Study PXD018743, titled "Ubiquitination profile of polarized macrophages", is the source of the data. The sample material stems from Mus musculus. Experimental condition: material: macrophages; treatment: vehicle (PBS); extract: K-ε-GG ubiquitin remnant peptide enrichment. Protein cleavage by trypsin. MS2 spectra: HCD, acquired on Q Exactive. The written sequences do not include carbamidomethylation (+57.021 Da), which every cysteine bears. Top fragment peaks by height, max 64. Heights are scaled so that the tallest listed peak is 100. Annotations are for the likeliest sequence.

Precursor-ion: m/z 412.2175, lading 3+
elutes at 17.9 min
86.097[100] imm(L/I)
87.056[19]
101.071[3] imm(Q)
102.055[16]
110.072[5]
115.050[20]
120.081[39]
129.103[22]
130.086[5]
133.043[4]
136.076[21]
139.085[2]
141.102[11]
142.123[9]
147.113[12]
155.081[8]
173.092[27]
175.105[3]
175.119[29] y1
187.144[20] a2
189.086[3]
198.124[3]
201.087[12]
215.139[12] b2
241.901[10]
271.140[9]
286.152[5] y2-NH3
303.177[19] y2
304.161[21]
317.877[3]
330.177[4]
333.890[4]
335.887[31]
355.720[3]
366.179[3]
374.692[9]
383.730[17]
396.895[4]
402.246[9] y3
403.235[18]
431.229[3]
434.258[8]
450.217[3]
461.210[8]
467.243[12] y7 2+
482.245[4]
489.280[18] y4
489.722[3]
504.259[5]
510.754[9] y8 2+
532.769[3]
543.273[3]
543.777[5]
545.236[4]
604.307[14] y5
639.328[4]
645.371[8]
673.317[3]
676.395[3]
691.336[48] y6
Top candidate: ITSK(+114.04)SDSVQR (99%)
Molecular formula: C49H87N17O20 | Monoisotopic mass: 1233.6313 Da | Explained intensity: 40% | Cleavages seen: 8 of 9 | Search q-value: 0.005 | From protein: Endoplasmic reticulum aminopeptidase 1 (Erap1, Q9EQH2) | Protein positions: 559-568 | Measured neutral mass: 1233.631 Da | Order taken from the database: I1-T2